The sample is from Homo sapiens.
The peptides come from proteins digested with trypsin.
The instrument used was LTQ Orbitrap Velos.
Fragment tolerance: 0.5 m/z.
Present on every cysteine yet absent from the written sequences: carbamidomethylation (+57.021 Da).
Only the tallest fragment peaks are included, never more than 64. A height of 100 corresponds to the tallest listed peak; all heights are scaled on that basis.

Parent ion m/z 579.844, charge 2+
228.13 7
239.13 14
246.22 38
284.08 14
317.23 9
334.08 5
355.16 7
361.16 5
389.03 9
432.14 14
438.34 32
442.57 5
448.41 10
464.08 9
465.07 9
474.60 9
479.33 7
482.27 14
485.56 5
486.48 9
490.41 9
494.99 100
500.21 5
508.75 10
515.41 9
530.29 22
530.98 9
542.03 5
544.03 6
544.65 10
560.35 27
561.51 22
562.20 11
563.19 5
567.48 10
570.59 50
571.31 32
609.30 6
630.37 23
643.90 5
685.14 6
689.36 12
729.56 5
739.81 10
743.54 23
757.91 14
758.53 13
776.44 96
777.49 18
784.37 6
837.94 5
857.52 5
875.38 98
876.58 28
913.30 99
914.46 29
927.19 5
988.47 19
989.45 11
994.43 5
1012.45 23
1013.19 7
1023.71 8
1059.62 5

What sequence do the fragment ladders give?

The neutral mass of the precursor (m/z 579.844, 2+) is 1157.673 Da.

y ladder, read from the C-terminal end, beginning with water plus a proton (19.018):
y2 246.22: +227.20 = maybe A + R, or K/Q + V, or L/I + N; order not shown
y? 432.14: +185.92 = maybe W, or A + D, or E + G, or S + V; order not shown
y? 560.35: +128.21 = K/Q
y? 689.36: +129.01 = E
y? 776.44: +87.08 = S
y? 875.38: +98.94 = V
y? 988.47: +113.09 = L/I
y? 1059.62: +71.15 = A
MH+ - last y ion: 99.06 = V

b fragments, read from the N-terminus, starting with one proton (1.007):
b? 284.08: +283.07 = maybe P + W; order not shown
b? 784.37: +500.29 = a stretch of undetermined residues
b? 913.30: +128.93 = E
b? 1012.45: +99.15 = V
Mass difference, last b ion to MH+ minus H2O: 128.22 = K/Q

Across the two ladders, b 784.37 to the complement of y 432.14: 56.82 = G

Peptide: VAIVSEKGEVK | calculated mass: 1157.666 Da. Note that the steps do not separate L from I or K from Q.

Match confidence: 99%
Identified fragments: 494.99 -> y9^2+; 913.30 -> b9; 875.38 -> y8; 776.44 -> y7; 570.59 -> parent-H2O^2+; 246.22 -> y2; 438.34 -> y8^2+; 914.46 -> b9 M+1; 876.58 -> y8 M+1; 560.35 -> y5; 1012.45 -> b10; 530.29 -> y10^2+; 988.47 -> y9; 777.49 -> y7 M+1; 284.08 -> b3; 432.14 -> y4; 689.36 -> y6; 989.45 -> y9 M+1; 228.13 -> y2-H2O; 355.16 -> a4; 784.37 -> b8; 994.43 -> b10-H2O; 857.52 -> y8-H2O; 1059.62 -> y10